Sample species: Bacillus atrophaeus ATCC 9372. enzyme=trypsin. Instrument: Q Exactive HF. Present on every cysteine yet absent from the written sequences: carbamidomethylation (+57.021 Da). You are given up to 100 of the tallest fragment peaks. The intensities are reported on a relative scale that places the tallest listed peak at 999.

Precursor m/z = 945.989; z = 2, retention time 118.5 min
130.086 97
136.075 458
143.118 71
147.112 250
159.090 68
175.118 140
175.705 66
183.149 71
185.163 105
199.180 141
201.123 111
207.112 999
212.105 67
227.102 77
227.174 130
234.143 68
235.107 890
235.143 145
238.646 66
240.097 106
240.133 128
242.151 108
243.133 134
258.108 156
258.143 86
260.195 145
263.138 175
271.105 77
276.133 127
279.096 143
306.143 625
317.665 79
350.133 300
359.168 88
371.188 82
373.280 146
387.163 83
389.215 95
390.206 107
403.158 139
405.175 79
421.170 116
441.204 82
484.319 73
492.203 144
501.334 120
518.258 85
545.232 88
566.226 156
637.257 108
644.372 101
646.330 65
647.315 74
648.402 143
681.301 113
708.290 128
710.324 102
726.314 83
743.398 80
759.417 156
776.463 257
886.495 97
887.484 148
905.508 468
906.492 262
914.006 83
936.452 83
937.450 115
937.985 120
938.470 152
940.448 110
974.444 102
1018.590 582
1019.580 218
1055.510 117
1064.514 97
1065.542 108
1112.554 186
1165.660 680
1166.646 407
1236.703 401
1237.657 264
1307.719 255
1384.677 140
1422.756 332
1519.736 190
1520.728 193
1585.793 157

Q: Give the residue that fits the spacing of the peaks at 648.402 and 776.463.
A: The gap comes to 128.061. The residue that fits is glutamine (Q), residue mass 128.059.

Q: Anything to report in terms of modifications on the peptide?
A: No, none to report.

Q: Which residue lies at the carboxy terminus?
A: Lysine, i.e. K.

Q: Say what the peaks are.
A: 147.11 is y1, 260.20 is y2, 373.28 is y3, 501.33 is y4, 648.40 is y5, 776.46 is y6, 905.51 is y7, 1018.59 is y8, 1165.66 is y9, 1236.70 is y10, 1307.72 is y11, 1422.76 is y12, 235.11 is b2, 306.14 is b3, 726.31 is b7, 130.09 is y1-NH3, 484.32 is y4-NH3, 887.48 is y7-H2O, 566.23 is b5-H2O, 637.26 is b6-H2O, 708.29 is b7-H2O, 207.11 is a2, 199.18 is int LI-CO, 227.17 is int LI, 240.10 is int EQ-H2O, 242.15 is int QL, 243.13 is int IE, 258.11 is int EQ, 276.13 is int QF, 279.10 is int YD, 350.13 is int AYD, 371.19 is int IEQ, 387.16 is int EQF-H2O, 389.22 is int FQL, 405.18 is int EQF, 421.17 is int AYDA, 518.26 is int FIEQ, 136.08 is imm. Y

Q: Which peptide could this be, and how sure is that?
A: SFAYDAAFIEQFQLIK
Probability correct: 0.99

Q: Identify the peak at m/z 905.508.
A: Assignment for m/z 905.508: y7, i.e. the last 7 residues (EQFQLIK), charge 1+.

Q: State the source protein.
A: Alpha-1,4 glucan phosphorylase (BATR1942_13275, A0ABM5M046), residues 489 to 504.

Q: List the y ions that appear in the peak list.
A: y1, y2, y3, y4, y5, y6, y7, y8, y9, y10, y11 and y12.